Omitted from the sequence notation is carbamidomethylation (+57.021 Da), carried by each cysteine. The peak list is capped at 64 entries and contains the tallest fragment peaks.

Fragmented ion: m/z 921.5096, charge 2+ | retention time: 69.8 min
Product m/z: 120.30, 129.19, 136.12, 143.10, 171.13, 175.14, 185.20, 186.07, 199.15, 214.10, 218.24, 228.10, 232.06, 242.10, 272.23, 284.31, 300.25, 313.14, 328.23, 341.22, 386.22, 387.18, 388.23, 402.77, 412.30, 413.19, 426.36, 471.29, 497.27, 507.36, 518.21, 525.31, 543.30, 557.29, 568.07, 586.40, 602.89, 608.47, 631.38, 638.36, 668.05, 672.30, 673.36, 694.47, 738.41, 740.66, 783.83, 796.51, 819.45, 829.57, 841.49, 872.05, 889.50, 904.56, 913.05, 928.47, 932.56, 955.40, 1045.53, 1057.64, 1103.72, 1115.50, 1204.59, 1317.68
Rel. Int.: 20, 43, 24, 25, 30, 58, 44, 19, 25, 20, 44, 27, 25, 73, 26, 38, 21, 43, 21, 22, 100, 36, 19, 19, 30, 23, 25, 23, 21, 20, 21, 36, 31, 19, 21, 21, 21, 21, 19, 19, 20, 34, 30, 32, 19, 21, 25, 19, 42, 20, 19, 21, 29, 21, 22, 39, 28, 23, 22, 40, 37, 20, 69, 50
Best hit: VAIQLLFESSRPDPAAK
How sure: very strong, 99%
Formula: C83H136N22O25; Precursor mass error: -0.0 ppm; Matched intensity: 38%; Cleavages seen: 11 of 16; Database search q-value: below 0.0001; Species: Mycolicibacterium smegmatis; Measured neutral mass: 1841.005 Da; Order not fixed by the main ion series: S10-D13, P14-A15, A16-K17
Peaks accounted for: 129.19 = y1-H2O; 143.10 = a2; 171.13 = b2; 218.24 = y2; 272.23 = y3-NH3; 284.31 = b3; 386.22 = y4; 387.18 = y4 isotope; 412.30 = b4; 497.27 = a5; 507.36 = b5-H2O; 525.31 = b5; 602.89 = y11++; 638.36 = b6; 841.49 = y8; 872.05 = y16++; 928.47 = y9; 1057.64 = y10; 1204.59 = y11; 1317.68 = y12

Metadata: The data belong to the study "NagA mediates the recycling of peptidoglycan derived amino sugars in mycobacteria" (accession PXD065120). The material is from Mycolicibacterium smegmatis. Sample details: material: whole cells; medium: Middlebrook 7H9; time: mid-exponential phase (OD600 0.8); genotype: wild type. Digestion: trypsin. These spectra were measured on Orbitrap Fusion. Fragment tolerance: 0.5 m/z.